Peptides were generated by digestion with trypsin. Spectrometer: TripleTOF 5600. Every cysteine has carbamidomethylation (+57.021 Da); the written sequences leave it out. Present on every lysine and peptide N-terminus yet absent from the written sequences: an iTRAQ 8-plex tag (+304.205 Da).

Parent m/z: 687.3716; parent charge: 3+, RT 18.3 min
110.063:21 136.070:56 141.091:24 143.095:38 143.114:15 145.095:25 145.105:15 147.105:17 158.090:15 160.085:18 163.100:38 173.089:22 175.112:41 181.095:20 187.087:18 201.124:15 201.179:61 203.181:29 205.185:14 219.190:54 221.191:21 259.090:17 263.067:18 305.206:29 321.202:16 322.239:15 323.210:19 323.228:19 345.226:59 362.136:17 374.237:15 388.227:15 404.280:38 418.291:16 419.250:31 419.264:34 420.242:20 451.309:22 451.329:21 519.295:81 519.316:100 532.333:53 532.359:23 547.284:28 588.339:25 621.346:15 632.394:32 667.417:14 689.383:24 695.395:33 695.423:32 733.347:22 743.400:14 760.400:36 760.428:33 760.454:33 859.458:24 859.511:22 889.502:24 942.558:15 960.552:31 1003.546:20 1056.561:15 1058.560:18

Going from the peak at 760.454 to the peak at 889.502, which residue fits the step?
Here the gap is 129.048, a match for glutamate (E) with its residue mass of 129.043.

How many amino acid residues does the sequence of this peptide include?
Number of residues: 16.

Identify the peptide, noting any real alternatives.
VDIQENPTVATAENVR
Conf.: 0.99

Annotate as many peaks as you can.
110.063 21 unknown
136.070 56 unknown
141.091 24 unknown
143.095 38 unknown
143.114 15 unknown
145.095 25 unknown
145.105 15 unknown
147.105 17 unknown
158.090 15 y1-NH3
160.085 18 unknown
163.100 38 unknown
173.089 22 unknown
175.112 41 unknown
181.095 20 unknown
187.087 18 unknown
201.124 15 unknown
201.179 61 unknown
203.181 29 unknown
205.185 14 unknown
219.190 54 unknown
221.191 21 unknown
259.090 17 unknown
263.067 18 unknown
305.206 29 unknown
321.202 16 unknown
322.239 15 unknown
323.210 19 unknown
323.228 19 unknown
345.226 59 unknown
362.136 17 unknown
374.237 15 unknown
388.227 15 y3
404.280 38 b1
418.291 16 unknown
419.250 31 unknown
419.264 34 unknown
420.242 20 unknown
451.309 22 unknown
451.329 21 unknown
519.295 81 unknown
519.316 100 b2
532.333 53 unknown
532.359 23 unknown
547.284 28 unknown
588.339 25 unknown
621.346 15 unknown
632.394 32 b3
667.417 14 unknown
689.383 24 unknown
695.395 33 unknown
695.423 32 unknown
733.347 22 unknown
743.400 14 unknown
760.400 36 y7
760.428 33 unknown
760.454 33 b4
859.458 24 y8
859.511 22 unknown
889.502 24 b5
942.558 15 unknown
960.552 31 unknown
1003.546 20 b6
1056.561 15 unknown
1058.560 18 unknown

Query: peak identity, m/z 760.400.
What appears at m/z 760.400 is y7, namely the last 7 residues (ATAENVR), charge 1+.

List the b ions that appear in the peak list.
b1, b2, b3, b4, b5 and b6.

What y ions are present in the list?
y3, y7 and y8.